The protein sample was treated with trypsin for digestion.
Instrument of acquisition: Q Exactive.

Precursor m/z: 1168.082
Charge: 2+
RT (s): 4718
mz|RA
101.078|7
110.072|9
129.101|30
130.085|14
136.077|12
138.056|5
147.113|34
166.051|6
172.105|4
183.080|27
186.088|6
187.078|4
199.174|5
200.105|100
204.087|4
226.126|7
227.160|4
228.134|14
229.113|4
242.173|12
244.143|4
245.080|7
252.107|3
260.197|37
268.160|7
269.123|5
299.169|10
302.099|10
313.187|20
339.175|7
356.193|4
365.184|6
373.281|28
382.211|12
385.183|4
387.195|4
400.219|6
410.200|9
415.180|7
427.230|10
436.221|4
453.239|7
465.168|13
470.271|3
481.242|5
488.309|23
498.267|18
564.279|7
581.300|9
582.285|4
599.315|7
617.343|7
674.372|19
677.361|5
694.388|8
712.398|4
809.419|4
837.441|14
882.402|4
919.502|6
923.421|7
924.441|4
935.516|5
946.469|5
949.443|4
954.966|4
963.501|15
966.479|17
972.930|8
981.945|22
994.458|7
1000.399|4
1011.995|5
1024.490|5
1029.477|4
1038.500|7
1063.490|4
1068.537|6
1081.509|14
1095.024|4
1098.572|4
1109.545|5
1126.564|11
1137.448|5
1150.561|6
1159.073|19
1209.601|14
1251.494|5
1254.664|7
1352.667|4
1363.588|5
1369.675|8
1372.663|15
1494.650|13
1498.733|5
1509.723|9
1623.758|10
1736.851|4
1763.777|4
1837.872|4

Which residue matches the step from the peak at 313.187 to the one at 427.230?
The match is asparagine (N): gap 114.043, residue mass 114.043.

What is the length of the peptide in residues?
The peptide is 20 residues long.

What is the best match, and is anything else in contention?
AQLNATLNHYKDEYGEDILK
Probability: 0.99
Not ruled out: none close

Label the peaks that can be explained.
immonium H	110.07
y1-18	129.10
y1-17	130.09
immonium Y	136.08
y1	147.11
b2-17	183.08
int NA	186.09
b2	200.11
int LN	228.13
int NH	252.11
y2	260.20
int LNA	299.17
int GED	302.10
b3	313.19
int QLN	356.19
y3	373.28
int LNAT	400.22
b4-17	410.20
int GEDI	415.18
b4	427.23
a5	470.27
b5-17	481.24
y4	488.31
b5	498.27
b6-18	581.30
b6-17	582.29
b6	599.32
y6	674.37
b7-18	694.39
b7	712.40
b8-17	809.42
y7	837.44
b16^2	924.44
b9-17	946.47
y8-17	949.44
y16^2	954.97
b9	963.50
y8	966.48
b17^2	981.95
y17^2	1012.00
b18-18^2	1029.48
y9-18	1063.49
y18^2	1068.54
y9	1081.51
b19^2	1095.02
a10	1098.57
b10-17	1109.55
b10	1126.56
precursor-18^2	1159.07
y10	1209.60
b11	1254.66
b12-17	1352.67
b12	1369.68
y11	1372.66
b13	1498.73
y12	1509.72
y13	1623.76
y14	1736.85

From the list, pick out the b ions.
b2, b3, b4, b5, b6, b7, b9, b10, b11, b12, b13, b16, b17 and b19.

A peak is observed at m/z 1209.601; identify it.
For m/z 1209.601, the assignment is y10: the last 10 residues (KDEYGEDILK), charge 1+.

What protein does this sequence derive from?
Annexin (Q2XTE7), residues 201 to 220 (shared; other genes: 3).